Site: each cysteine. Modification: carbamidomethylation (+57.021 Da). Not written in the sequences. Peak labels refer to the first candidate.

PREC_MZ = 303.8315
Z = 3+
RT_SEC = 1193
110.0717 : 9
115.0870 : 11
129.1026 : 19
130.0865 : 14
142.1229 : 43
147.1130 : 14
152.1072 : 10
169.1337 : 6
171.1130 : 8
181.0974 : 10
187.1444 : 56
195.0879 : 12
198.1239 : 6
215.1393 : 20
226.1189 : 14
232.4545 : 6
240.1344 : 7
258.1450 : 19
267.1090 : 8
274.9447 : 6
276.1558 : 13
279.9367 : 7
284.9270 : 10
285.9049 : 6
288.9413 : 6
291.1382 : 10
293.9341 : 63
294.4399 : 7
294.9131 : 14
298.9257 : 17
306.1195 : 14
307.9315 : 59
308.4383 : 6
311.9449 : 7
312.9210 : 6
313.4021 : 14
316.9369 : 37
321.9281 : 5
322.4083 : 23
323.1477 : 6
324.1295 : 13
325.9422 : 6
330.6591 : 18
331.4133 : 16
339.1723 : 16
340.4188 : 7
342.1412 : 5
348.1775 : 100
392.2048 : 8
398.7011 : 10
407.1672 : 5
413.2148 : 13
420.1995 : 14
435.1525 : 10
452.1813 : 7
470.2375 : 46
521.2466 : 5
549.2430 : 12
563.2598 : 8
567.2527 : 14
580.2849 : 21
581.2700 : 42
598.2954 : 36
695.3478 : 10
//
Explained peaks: 110.0717 [immonium H] | 129.1026 [y1-18] | 130.0865 [y1-17] | 147.1130 [y1] | 187.1444 [a2] | 195.0879 [internal GH] | 198.1239 [internal PQ-28] | 215.1393 [b2] | 226.1189 [internal PQ] | 232.4545 [y6^3] | 258.1450 [y2-18] | 267.1090 [internal HE] | 276.1558 [y2] | 291.1382 [y5-17^2] | 306.1195 [internal GHE-18] | 323.1477 [internal QGH] | 324.1295 [internal GHE] | 339.1723 [y6-18^2] | 348.1775 [y6^2] | 398.7011 [y7^2] | 413.2148 [y3] | 420.1995 [internal PQGH] | 470.2375 [y4] | 549.2430 [internal PQGHE] | 580.2849 [y5-18] | 581.2700 [y5-17] | 598.2954 [y5] | 695.3478 [y6]
Interpretation: ITPQGHEK
How sure: 99%
Runners-up: none close
Modifications: none; Precursor mass error: +1.2 ppm; Matched intensity: 54%; Source protein: N-acetylglucosamine-1-phosphotransferase subunit gamma (GNPTG, Q9UJJ9); Protein positions: 200-207

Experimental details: Species of origin: Homo sapiens. The technique used to fragment the peptides was HCD.